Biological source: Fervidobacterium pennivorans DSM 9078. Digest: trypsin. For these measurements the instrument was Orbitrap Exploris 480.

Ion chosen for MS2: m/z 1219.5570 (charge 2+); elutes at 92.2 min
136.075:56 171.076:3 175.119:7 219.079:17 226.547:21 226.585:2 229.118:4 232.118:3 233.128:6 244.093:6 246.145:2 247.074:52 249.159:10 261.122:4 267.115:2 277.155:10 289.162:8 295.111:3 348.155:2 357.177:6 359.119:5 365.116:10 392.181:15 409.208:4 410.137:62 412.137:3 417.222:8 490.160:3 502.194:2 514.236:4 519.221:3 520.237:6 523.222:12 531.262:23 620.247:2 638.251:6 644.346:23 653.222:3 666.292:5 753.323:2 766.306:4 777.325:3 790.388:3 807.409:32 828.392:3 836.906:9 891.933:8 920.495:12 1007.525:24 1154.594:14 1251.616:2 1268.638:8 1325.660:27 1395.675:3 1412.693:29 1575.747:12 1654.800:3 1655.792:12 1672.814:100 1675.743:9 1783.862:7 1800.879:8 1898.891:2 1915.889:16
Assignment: DMYIDQPYSGNFSLYLNQNR (firm)
Mods: none
Molecular formula: C108H156N28O35S
Monoisotopic mass: 2437.1009 Da
Share of listed intensity explained: 89%
Bonds covered: 18 of 19
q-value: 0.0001
Neutral mass: 2437.099 Da
Labelled peaks:
136.075 56 Imm-Y
171.076 3 unassigned
175.119 7 y1
219.079 17 a2
226.547 21 unassigned
226.585 2 unassigned
229.118 4 ID internal
232.118 3 unassigned
233.128 6 PY-CO internal
244.093 6 DQ internal
246.145 2 unassigned
247.074 52 b2
249.159 10 YI-CO internal
261.122 4 PY internal
267.115 2 MY-CO internal
277.155 10 YI internal
289.162 8 y2
295.111 3 MY internal
348.155 2 PYS internal
357.177 6 IDQ internal
359.119 5 unassigned
365.116 10 unassigned
392.181 15 YID internal
409.208 4 unassigned
410.137 62 b3
412.137 3 unassigned
417.222 8 y3
490.160 3 unassigned
502.194 2 unassigned
514.236 4 y4-NH3
519.221 3 PYSGN internal
520.237 6 YIDQ internal
523.222 12 b4
531.262 23 y4
620.247 2 unassigned
638.251 6 b5
644.346 23 y5
653.222 3 unassigned
666.292 5 PYSGNF internal
753.323 2 unassigned
766.306 4 b6
777.325 3 unassigned
790.388 3 y6-NH3
807.409 32 y6
828.392 3 y14-NH3(2+)
836.906 9 y14(2+)
891.933 8 y15-H2O(2+)
920.495 12 y7
1007.525 24 y8
1154.594 14 y9
1251.616 2 y10-NH3
1268.638 8 y10
1325.660 27 y11
1395.675 3 y12-NH3
1412.693 29 y12
1575.747 12 y13
1654.800 3 y14-H2O
1655.792 12 y14-NH3
1672.814 100 y14
1675.743 9 unassigned
1783.862 7 unassigned
1800.879 8 y15
1898.891 2 unassigned
1915.889 16 y16